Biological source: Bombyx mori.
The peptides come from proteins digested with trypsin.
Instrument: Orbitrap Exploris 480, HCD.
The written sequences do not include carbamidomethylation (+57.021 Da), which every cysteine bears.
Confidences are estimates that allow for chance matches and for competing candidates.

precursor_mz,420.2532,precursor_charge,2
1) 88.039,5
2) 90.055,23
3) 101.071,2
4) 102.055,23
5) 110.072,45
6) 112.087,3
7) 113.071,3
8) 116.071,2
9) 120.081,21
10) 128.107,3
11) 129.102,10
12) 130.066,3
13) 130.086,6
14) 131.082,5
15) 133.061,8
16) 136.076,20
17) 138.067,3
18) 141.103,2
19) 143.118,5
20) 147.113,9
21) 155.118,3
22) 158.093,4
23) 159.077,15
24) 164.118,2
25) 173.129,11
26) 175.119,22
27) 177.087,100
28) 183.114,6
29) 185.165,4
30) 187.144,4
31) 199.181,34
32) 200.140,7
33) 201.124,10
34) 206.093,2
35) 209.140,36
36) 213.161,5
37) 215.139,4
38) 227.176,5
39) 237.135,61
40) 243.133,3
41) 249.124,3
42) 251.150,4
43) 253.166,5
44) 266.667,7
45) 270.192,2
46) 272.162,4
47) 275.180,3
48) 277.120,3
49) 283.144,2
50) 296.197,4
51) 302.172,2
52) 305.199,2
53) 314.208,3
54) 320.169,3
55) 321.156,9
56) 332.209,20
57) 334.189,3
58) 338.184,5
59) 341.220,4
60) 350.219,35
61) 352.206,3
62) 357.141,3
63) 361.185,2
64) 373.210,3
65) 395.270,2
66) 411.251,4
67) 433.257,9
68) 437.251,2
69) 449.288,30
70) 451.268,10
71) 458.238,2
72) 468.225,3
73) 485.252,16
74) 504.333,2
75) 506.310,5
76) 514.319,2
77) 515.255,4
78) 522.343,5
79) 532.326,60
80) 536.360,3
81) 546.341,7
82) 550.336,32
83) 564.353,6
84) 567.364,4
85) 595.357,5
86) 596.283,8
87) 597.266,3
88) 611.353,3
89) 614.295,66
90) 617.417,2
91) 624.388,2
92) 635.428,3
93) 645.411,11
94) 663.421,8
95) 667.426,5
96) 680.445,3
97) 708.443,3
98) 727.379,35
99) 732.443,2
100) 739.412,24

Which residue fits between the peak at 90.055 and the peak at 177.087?
Subtraction gives 87.032, which matches the residue mass of serine (S) (87.032).

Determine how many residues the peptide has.
The peptide has 8 residues.

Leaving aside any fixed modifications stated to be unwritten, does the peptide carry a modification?
No, none to report.

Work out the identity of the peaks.
m/z 90.055: y1
m/z 177.087: y2
m/z 237.135: b2
m/z 350.219: b3
m/z 449.288: b4
m/z 550.336: b5
m/z 663.421: b6
m/z 159.077: y2-H2O
m/z 272.162: y3-H2O
m/z 373.210: y4-H2O
m/z 532.326: b5-H2O
m/z 266.667: b5-H2O^2
m/z 645.411: b6-H2O
m/z 732.443: b7-H2O
m/z 209.140: a2
m/z 522.343: a5
m/z 635.428: a6
m/z 411.251: p-H2O^2
m/z 173.129: VT-CO internal
m/z 183.114: VT-H2O internal
m/z 185.165: VL-CO internal
m/z 187.144: TL-CO internal
m/z 201.124: VT internal
m/z 213.161: VL internal
m/z 215.139: TL internal
m/z 296.197: LVT-H2O internal
m/z 302.172: TLS internal
m/z 314.208: LVT internal
m/z 110.072: imm H

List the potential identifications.
* HVLVTLSA, 99%

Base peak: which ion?
The ion at m/z 177.087 is y2, corresponding to the last 2 residues (SA), charge 1+.